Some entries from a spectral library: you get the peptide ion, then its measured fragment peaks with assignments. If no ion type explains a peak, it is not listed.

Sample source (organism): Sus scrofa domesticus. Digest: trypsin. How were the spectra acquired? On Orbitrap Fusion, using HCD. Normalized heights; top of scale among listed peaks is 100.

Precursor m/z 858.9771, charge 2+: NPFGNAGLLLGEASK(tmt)
120.081/35.2 = imm(F)
184.108/7.0 = a(2)
186.088/5.9 = internal NA
195.076/10.3 = b(2)-NH3
212.103/12.9 = b(2)
217.134/7.1 = internal PF-CO
230.170/99.6 = intact tag
242.150/4.9 = internal AGL
243.109/6.2 = internal GNA
245.128/6.3 = internal PF
258.108/7.2 = internal GEA
302.150/6.8 = internal PFG
319.140/5.6 = internal FGN
341.161/19.2 = b(3)-H2O
342.145/22.8 = b(3)-NH3
359.172/11.8 = b(3)
376.276/100.0 = y(1)
399.166/11.0 = b(4)-NH3
416.193/11.0 = b(4)
463.308/26.9 = y(2)
487.229/7.7 = internal PFGNA
513.209/10.9 = b(5)-NH3
530.235/4.6 = b(5)
534.345/39.8 = y(3)
584.246/15.2 = b(6)-NH3
641.267/13.5 = b(7)-NH3
663.387/12.2 = y(4)
720.409/94.5 = y(5)
833.492/62.6 = y(6)
946.576/43.8 = y(7)
1059.660/10.6 = y(8)
1116.681/27.3 = y(9)
1187.718/12.7 = y(10)
1358.779/8.2 = y(12)
Confidence: near certain

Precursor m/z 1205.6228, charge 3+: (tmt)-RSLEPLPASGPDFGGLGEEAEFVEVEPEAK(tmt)
102.055/1.6 = imm(E)
120.081/4.3 = imm(F)
187.071/1.9 = internal GE
201.123/3.7 = internal SL
213.086/3.9 = internal PD
227.103/2.2 = internal EP
229.118/6.2 = internal VE
230.170/22.8 = intact tag
249.124/2.0 = internal EF-CO
270.108/2.4 = internal GPD
277.118/2.4 = internal EF
300.156/2.0 = internal LGE
316.113/2.2 = internal GEE
330.129/2.3 = internal EEA
337.207/4.0 = y(4)++
348.156/2.4 = internal AEF
357.141/1.7 = internal SGPD
376.185/3.4 = internal EFV
376.275/32.3 = y(1)
386.271/5.5 = b(1)
447.312/27.4 = y(2)
463.285/3.3 = b(6)++
463.788/3.8 = b(6)++ isotope
511.813/4.6 = b(7)++
525.230/3.1 = internal PASGPD
547.333/2.9 = b(8)++
558.345/2.9 = y(3)-H2O
558.391/3.8 = a(3)
576.354/6.8 = y(3)
586.388/2.5 = b(3)
590.848/3.4 = b(9)++
667.886/2.1 = b(11)++
673.407/100.0 = y(4)
687.435/4.7 = a(4)
698.402/5.1 = b(4)-NH3
715.430/23.8 = b(4)
725.398/26.0 = b(12)++
784.440/12.1 = y(5)-H2O
798.929/3.8 = b(13)++
802.450/31.2 = y(5)
827.442/3.6 = b(14)++
855.953/14.7 = b(15)++
897.570/21.2 = a(6)
901.519/19.4 = y(6)
908.537/4.9 = b(6)-NH3
912.503/8.3 = b(16)++
925.565/24.1 = b(6)
941.008/5.6 = b(17)++
1005.529/5.9 = b(18)++
1006.025/8.3 = b(18)++ isotope
1012.548/5.3 = y(7)-H2O
1030.561/25.0 = y(7)
1065.660/5.2 = a(8)
1070.049/12.2 = b(19)++
1093.652/6.0 = b(8)
1105.564/9.2 = b(20)++
1129.629/10.5 = y(8)
1170.088/13.7 = b(21)++
1180.692/3.9 = b(9)
1243.621/7.0 = b(22)++
1276.690/4.7 = y(9)
1357.681/2.7 = b(24)++
1358.175/5.3 = b(24)++ isotope
1449.792/2.9 = b(12)
Confidence: near certain